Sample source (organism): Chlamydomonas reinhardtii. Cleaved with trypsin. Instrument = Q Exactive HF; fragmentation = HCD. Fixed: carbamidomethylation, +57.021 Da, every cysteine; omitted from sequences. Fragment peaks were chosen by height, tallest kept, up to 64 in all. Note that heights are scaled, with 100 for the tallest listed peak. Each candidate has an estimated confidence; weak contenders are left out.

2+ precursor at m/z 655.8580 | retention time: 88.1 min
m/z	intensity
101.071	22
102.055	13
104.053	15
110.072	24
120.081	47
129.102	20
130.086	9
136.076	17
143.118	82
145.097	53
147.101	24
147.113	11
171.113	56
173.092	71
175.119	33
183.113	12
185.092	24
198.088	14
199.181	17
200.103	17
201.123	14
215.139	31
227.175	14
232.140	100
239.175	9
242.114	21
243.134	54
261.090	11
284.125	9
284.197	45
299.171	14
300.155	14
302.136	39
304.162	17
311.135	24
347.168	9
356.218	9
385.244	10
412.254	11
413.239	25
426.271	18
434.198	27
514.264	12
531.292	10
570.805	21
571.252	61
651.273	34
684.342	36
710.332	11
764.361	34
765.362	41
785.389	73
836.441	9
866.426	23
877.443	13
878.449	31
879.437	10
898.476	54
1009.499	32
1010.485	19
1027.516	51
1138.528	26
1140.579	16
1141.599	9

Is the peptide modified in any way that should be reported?
None.

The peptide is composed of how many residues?
Peptide length = 12 residues.

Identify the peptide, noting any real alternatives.
GILELTLHSDGR (prob. 99%)

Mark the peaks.
* 102.055 = Imm-E
* 110.072 = Imm-H
* 143.118 = a_2
* 171.113 = b_2
* 175.119 = y_1
* 199.181 = int(IL-CO)
* 215.139 = int(LT)
* 227.175 = int(IL)
* 232.140 = y_2
* 243.134 = int(LE)
* 284.197 = b_3
* 347.168 = y_3
* 356.218 = int(ILE)
* 385.244 = a_4
* 413.239 = b_4
* 434.198 = y_4
* 514.264 = y_9(2+)
* 570.805 = y_10(2+)
* 571.252 = y_5
* 684.342 = y_6
* 785.389 = y_7
* 898.476 = y_8
* 1009.499 = y_9-H2O
* 1010.485 = y_9-NH3
* 1027.516 = y_9

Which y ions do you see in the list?
y1, y2, y3, y4, y5, y6, y7, y8, y9 and y10.

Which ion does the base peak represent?
mz=232.140; ion=y_2; description=the last 2 residues (GR), charge 1+

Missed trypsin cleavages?
None.